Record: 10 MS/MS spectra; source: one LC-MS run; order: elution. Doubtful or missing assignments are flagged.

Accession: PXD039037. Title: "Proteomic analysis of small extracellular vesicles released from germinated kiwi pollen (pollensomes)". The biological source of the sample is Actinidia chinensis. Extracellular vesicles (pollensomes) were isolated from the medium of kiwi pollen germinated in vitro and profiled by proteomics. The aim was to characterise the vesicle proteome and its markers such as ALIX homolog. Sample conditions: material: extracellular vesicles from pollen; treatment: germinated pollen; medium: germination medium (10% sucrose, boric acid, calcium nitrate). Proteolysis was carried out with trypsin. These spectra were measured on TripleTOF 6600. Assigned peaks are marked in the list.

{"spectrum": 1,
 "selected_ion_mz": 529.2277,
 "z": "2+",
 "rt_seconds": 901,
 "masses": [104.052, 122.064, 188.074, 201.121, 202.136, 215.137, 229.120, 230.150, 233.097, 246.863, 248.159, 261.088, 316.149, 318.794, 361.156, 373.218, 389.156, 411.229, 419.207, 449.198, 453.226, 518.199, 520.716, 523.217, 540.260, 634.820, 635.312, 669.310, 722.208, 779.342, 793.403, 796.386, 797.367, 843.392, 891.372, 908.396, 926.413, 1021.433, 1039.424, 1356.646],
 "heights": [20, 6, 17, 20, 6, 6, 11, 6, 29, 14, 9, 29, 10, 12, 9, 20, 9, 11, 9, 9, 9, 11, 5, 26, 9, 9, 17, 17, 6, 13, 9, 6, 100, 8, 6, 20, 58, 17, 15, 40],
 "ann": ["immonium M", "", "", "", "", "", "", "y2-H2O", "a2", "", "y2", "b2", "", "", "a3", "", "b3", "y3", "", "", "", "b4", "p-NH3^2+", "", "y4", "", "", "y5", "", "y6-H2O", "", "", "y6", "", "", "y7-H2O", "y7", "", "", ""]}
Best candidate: MEQEEYTK
Confidence in the match: 0.99
Not ruled out: nothing close
Bond coverage: 6 of 7
Observed mass: 1056.441 Da
Order not fixed by the main ion series: T7-K8

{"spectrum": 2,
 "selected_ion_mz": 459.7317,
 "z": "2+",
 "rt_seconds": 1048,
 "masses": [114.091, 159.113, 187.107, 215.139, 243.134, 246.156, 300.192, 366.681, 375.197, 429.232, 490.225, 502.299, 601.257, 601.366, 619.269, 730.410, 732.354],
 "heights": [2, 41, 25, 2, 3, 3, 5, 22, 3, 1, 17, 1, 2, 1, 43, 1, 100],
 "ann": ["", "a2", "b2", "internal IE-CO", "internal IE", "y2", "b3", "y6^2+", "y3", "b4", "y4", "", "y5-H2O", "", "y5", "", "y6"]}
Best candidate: SVIEDEAR
Confidence in the match: 0.99
Not ruled out: nothing close
Bond coverage: 5 of 7
Taxon: Actinidia chinensis
Observed mass: 917.449 Da
Order not fixed by the main ion series: S1-V2, A7-R8

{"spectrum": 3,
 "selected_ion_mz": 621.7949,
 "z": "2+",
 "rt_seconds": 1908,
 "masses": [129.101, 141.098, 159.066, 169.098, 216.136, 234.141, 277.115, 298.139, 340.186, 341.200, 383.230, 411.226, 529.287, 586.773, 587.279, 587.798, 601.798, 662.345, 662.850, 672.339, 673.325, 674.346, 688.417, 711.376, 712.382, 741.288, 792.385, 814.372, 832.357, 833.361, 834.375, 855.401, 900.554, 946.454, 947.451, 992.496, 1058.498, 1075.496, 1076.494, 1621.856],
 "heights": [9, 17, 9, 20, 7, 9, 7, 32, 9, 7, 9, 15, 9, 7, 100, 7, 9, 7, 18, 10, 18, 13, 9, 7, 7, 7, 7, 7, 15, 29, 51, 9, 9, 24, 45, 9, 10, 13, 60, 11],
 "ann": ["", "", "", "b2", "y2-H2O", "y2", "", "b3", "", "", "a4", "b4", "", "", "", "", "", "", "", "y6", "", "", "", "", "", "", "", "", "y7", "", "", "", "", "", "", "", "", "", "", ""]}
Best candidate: APELC[Carbamidomethyl]GSFFSK
Confidence in the match: 0.99
Not ruled out: nothing close
Bond coverage: 5 of 10
Observed mass: 1241.575 Da
Order not fixed by the main ion series: A1-P2, G6-F9, S10-K11

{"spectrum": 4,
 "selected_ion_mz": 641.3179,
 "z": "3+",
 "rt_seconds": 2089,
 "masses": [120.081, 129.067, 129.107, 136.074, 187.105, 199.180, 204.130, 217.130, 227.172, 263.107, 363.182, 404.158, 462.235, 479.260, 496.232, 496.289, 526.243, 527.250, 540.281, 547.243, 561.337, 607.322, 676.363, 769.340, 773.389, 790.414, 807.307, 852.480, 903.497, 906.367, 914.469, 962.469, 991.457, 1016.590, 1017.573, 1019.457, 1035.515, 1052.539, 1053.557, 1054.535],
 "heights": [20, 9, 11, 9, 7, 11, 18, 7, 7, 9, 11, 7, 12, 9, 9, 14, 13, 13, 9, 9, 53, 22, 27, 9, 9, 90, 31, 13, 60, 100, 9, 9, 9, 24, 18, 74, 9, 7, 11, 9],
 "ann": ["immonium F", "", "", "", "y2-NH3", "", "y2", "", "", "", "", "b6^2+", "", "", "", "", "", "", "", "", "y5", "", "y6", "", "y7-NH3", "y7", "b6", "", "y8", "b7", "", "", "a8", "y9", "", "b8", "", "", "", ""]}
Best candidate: MKEC[Carbamidomethyl]EEVILNDPFLGK
Confidence in the match: 0.90
Not ruled out: nothing close
Bond coverage: 7 of 15
Taxon: Actinidia chinensis
Observed mass: 1920.932 Da
Order not fixed by the main ion series: M1-E6, P12-L14, G15-K16

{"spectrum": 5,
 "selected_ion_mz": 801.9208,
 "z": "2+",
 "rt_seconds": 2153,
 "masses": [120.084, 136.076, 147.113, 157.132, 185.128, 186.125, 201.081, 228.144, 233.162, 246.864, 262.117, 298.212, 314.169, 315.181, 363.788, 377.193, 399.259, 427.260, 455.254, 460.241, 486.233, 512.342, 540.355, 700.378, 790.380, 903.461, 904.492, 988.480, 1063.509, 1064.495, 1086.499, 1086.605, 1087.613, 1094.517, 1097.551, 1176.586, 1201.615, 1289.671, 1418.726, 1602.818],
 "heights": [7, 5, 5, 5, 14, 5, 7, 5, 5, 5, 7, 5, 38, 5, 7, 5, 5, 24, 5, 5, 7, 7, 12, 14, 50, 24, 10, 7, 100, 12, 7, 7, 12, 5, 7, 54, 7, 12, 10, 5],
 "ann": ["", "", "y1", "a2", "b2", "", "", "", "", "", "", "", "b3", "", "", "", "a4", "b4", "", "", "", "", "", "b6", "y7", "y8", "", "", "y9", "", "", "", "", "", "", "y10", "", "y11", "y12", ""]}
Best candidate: LAELLC[Carbamidomethyl]LGVQETEK
Confidence in the match: 0.65
Not ruled out: LAELLC[Carbamidomethyl]LSVQEAEK, 0.35
Different peptides fit this precursor.
Observed mass: 1601.827 Da

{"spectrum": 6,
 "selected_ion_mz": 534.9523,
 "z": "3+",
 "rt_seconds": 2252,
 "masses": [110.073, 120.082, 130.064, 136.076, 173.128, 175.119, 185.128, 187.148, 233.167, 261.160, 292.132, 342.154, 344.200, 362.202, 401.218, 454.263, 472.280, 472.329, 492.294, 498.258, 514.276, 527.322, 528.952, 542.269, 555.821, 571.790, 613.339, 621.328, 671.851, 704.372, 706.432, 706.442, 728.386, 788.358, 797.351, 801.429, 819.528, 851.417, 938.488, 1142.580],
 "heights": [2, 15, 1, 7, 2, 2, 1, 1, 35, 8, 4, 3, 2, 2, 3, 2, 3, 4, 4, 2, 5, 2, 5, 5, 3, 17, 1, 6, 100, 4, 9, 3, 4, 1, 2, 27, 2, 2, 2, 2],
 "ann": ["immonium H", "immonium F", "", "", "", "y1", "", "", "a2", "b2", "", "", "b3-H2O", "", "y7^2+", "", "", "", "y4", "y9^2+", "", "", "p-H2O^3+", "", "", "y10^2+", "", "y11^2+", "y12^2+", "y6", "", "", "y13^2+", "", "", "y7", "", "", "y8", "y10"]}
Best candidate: FITVFGHPPDVFAR
Confidence in the match: 0.99
Not ruled out: nothing close
Bond coverage: 10 of 13
Taxon: Actinidia chinensis
Observed mass: 1601.835 Da
Order not fixed by the main ion series: P9-D10, V11-A13

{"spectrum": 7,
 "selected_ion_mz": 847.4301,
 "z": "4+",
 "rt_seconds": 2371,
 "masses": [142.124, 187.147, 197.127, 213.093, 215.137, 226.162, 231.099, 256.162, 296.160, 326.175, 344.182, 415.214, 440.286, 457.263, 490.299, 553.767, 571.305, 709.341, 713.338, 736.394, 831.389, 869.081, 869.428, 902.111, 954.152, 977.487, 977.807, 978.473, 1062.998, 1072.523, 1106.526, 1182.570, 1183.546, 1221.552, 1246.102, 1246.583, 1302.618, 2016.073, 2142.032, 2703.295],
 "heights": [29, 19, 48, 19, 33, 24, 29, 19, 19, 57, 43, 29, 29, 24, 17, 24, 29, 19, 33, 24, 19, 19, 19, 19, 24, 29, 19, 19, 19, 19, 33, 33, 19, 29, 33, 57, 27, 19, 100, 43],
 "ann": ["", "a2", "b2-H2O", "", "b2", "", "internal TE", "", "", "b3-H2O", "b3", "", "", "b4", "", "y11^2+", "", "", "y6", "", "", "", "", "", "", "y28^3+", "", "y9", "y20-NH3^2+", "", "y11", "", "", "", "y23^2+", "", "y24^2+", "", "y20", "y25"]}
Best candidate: ITEIAGVVLSFDPKPIQGDWNGAGAHTNYSTK
Confidence in the match: 0.90
Not ruled out: nothing close
Bond coverage: 10 of 31
Observed mass: 3385.691 Da
Order not fixed by the main ion series: I1-T2, A5-V7, S10-D12, P13-N21, G22-A23, G24-H26, T27-K32

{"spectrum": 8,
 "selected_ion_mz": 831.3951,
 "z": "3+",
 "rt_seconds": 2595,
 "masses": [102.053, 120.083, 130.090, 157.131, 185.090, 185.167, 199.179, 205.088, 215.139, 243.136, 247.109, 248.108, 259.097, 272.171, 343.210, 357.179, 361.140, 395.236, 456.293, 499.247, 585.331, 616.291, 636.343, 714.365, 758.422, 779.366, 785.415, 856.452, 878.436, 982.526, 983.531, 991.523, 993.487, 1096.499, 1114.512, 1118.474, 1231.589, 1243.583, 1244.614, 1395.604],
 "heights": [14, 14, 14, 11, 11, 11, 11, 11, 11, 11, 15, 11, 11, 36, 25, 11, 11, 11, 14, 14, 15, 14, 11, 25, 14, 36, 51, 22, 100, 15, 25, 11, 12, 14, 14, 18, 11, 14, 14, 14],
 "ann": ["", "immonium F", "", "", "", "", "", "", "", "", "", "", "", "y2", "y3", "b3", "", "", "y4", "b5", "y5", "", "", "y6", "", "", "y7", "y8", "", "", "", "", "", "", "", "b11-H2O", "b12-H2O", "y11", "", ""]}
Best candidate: VQEAAC[Carbamidomethyl]SAFATLEEEAAEELAPR
Confidence in the match: 0.90
Not ruled out: nothing close
Bond coverage: 10 of 22
Taxon: Actinidia chinensis
Observed mass: 2491.163 Da
Order not fixed by the main ion series: V1-E3, C6-L12, P22-R23

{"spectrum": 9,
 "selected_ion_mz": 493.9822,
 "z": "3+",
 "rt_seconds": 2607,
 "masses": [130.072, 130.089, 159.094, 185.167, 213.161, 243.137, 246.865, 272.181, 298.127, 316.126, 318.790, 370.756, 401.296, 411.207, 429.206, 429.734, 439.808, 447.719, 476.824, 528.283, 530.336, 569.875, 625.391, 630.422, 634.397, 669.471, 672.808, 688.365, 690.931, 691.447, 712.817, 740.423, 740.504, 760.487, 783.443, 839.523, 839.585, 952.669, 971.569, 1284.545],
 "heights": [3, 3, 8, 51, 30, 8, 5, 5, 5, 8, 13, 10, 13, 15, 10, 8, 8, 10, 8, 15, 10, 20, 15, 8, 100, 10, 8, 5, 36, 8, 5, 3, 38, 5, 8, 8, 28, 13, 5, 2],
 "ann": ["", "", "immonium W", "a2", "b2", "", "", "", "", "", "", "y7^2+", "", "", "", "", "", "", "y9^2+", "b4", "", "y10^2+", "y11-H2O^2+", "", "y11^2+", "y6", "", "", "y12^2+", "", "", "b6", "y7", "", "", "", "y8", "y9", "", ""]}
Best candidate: VLEWLVAALKPLK
Confidence in the match: 0.99
Not ruled out: nothing close
Bond coverage: 7 of 12
Taxon: Actinidia chinensis
Observed mass: 1478.925 Da
Order not fixed by the main ion series: A8-K13

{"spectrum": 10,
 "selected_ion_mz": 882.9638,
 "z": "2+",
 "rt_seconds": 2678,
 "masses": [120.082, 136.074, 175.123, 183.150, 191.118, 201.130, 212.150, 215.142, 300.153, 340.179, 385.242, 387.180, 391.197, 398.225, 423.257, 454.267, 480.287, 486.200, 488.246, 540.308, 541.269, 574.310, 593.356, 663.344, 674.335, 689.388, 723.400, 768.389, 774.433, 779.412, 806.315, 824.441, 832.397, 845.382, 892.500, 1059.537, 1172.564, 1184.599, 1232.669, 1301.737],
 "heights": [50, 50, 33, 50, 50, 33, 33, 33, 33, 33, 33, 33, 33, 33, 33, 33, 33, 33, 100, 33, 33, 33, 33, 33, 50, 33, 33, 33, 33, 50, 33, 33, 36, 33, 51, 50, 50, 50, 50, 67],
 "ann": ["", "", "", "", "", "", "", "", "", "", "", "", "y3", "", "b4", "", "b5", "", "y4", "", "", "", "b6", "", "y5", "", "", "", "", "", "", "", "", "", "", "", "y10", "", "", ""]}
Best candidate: [Gln->pyro-Glu]-QVIVGLLDNGVWPESR
Confidence in the match: 0.90
Not ruled out: nothing close
Bond coverage: 6 of 15
Taxon: Actinidia chinensis
Observed mass: 1763.913 Da
Order not fixed by the main ion series: Q1-V4, L7-V11, E14-R16